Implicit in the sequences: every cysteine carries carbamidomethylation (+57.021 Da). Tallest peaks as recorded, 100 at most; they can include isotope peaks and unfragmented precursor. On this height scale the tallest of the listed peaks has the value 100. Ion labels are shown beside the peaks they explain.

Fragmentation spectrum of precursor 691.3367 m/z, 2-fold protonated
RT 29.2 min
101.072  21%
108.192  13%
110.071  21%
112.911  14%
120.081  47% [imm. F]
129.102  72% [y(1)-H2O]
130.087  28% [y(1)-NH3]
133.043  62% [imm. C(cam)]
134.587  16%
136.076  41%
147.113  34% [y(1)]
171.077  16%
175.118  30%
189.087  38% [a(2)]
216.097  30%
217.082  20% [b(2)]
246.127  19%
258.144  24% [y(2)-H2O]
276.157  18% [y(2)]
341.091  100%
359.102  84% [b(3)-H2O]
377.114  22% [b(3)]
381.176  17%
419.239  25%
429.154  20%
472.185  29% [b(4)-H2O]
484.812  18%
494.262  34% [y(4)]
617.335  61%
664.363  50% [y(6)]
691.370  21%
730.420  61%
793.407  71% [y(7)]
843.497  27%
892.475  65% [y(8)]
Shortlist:
  ESCLVEGIAFEK (high, 99%)
Calculated mass: 1380.6595 Da
Error: -0.5 ppm
Explained intensity: 55%
Backbone bonds with an ion: 8 of 11
From protein: CCT-eta (H312_02070, A0A059F060)
Species: Anncaliia algerae
Precursor neutral mass: 1380.659 Da
Order not shown by the fragments: E1-S2, G7-I8, A9-F10

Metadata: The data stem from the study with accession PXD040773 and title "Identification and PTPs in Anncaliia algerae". Biological source: Anncaliia algerae. Experimental condition: material: purified polar tubes from germinated spores; extract: total extract: 2.5% SDS with 100 mM DTT. Enzyme: trypsin. Acquired on Q Exactive HF with HCD.